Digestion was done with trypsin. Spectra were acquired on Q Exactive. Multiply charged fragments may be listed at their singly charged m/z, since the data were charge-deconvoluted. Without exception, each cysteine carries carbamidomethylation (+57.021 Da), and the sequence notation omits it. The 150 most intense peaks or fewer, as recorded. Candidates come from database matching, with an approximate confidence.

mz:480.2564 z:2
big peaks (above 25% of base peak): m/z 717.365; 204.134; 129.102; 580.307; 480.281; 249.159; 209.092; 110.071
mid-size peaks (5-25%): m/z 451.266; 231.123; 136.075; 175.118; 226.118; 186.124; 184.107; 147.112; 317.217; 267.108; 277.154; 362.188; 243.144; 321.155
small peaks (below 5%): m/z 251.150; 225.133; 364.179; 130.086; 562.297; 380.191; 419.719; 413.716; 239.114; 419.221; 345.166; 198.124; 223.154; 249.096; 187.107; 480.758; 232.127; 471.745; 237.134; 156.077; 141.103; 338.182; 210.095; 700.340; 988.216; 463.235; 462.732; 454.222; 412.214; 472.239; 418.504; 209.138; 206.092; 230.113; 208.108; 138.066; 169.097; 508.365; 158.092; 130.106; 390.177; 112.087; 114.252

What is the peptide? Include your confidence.
* NKHEIYR, probability 0.95

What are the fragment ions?
717.365 (y5) | 580.307 (y4) | 249.159 (IY-CO internal) | 110.071 (immonium H) | 451.266 (y3) | 136.075 (immonium Y) | 175.118 (y1) | 226.118 (b2-NH3) | 267.108 (HE internal) | 277.154 (IY internal) | 243.144 (b2) | 321.155 (y2-NH3) | 225.133 (b2-H2O) | 562.297 (y4-H2O) | 380.191 (HEI internal) | 239.114 (HE-CO internal) | 249.096 (HE-H2O internal) | 471.745 (precursor-NH3++) | 338.182 (y2) | 700.340 (y5-NH3) | 158.092 (y1-NH3) | 112.087 (immonium R-NH3)